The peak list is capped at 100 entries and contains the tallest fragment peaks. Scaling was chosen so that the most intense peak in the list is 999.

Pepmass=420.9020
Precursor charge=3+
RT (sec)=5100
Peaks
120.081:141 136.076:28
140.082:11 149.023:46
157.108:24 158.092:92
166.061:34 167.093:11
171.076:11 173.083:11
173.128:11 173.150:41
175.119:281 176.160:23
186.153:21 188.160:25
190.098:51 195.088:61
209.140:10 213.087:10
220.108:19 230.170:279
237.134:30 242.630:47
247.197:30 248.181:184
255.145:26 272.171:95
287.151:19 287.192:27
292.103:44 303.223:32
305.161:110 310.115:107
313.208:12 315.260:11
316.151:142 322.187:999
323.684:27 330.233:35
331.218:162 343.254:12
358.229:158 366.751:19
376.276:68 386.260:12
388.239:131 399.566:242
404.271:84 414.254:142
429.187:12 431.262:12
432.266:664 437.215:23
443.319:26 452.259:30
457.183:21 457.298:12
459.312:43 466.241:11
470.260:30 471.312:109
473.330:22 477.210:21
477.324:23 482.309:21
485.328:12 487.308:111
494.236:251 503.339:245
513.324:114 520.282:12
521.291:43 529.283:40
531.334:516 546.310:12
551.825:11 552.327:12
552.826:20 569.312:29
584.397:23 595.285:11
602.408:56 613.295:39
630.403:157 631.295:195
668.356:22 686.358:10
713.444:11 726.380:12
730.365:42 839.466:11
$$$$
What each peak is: 175.119 [y1], 322.187 [y2], 437.215 [y3], 494.236 [y4], 631.295 [y5], 316.151 [y5^2], 730.365 [y6], 331.218 [b1], 432.266 [b2], 531.334 [b3], 630.403 [b4], 470.260 [b7^2], 157.108 [y1-H2O], 158.092 [y1-NH3], 305.161 [y2-NH3], 477.210 [y4-NH3], 414.254 [b2-H2O], 513.324 [b3-H2O], 303.223 [a1], 404.271 [a2], 503.339 [a3], 602.408 [a4], 167.093 [internal HG-CO], 195.088 [internal HG], 209.140 [internal VH-CO], 237.134 [internal VH], 310.115 [internal HGD], 457.183 [internal HGDF], 120.081 [immonium F], 230.170 [cleaved tag]
Proposed peptide: (tmt)-TTVVHGDFR (very high, 99%)
Elemental formula: C53[13C]4H90N15[15N]O16
Monoisotopic mass: 1259.6825 Da
Error: +1.3 ppm
Neutral mass: 1259.684 Da
Order taken from the database: none

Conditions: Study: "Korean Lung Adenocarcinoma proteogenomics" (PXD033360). Material from Homo sapiens was analysed. Experimental condition: material: lung tissue; clinical group: never-smoker lung adenocarcinoma without EGFR or ALK alteration; extract: tryptic peptides, high-pH reversed-phase fraction, global proteome; fraction: 10. Proteins were proteolysed with trypsin. The spectra come from Q Exactive, and fragmentation was by HCD.